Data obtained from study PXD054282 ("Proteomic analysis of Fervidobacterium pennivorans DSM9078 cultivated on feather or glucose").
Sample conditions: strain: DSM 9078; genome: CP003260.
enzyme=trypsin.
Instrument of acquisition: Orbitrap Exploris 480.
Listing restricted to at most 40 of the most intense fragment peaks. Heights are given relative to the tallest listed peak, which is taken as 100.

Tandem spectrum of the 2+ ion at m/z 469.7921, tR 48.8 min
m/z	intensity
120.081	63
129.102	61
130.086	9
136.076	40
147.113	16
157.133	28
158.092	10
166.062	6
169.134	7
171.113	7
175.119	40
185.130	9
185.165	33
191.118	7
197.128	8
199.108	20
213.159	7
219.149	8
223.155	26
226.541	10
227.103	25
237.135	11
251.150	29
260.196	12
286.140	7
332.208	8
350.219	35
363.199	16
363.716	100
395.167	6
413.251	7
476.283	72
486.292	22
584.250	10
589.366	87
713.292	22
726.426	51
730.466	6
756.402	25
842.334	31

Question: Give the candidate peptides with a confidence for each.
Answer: LVHLISTR (almost certain)

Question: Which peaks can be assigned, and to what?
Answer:
m/z 175.119: y1
m/z 363.199: y3
m/z 476.283: y4
m/z 589.366: y5
m/z 726.426: y6
m/z 363.716: y6 2+
m/z 413.251: y7 2+
m/z 213.159: b2
m/z 350.219: b3
m/z 158.092: y1-NH3
m/z 185.165: a2
m/z 223.155: int HL-CO
m/z 237.135: int VH
m/z 251.150: int HL

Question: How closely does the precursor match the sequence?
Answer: The theoretical m/z is 469.7927, which gives an error of -1.3 ppm.

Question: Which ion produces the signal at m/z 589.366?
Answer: The signal at m/z 589.366 corresponds to y5, namely the last 5 residues (LISTR), charge 1+.

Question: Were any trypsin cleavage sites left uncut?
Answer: Count: 0.